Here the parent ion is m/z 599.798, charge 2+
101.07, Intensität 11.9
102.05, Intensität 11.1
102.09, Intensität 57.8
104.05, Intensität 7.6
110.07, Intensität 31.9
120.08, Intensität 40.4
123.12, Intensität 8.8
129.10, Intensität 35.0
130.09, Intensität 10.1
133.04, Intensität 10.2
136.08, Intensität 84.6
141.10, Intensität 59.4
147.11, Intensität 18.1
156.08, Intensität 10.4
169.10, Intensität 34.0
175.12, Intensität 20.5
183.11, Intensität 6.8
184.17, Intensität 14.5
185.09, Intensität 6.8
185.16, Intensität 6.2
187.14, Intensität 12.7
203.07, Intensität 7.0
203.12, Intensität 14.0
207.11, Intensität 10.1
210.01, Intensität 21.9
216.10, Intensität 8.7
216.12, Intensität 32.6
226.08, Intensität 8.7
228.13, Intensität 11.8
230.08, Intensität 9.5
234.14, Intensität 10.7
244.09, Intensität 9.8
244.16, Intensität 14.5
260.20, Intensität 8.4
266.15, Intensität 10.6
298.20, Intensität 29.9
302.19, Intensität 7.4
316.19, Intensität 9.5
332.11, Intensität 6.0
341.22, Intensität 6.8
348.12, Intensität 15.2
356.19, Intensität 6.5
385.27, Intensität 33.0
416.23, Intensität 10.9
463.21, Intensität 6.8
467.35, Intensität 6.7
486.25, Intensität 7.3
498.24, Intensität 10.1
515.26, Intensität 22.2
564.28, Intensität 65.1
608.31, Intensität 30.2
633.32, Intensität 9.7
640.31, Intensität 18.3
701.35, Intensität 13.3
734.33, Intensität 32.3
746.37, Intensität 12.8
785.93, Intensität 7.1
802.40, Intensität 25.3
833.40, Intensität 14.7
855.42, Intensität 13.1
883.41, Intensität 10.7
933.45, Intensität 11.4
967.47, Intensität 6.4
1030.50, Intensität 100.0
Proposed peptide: APPMTSVPEGGR (99%)
PTMs: none
Monoisotopic mass: 1197.5812 Da
Bonds covered: 7 of 11
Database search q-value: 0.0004
Precursor neutral mass: 1197.581 Da
Annotation: 175.12 -> y1; 515.26 -> y5; 701.35 -> y7; 802.40 -> y8; 933.45 -> y9; 1030.50 -> y10; 564.28 -> y11++; 169.10 -> b2; 266.15 -> b3; 498.24 -> b5; 141.10 -> a2; 226.08 -> internal EGG-H2O; 244.09 -> internal EGG; 102.05 -> immonium E; 104.05 -> immonium M

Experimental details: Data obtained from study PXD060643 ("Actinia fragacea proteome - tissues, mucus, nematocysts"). The analysed material came from Actinia fragacea. Sample details: extract: SDT buffer protein extract, trypsin digest. Proteins were proteolysed with trypsin. Instrument = Q Exactive HF.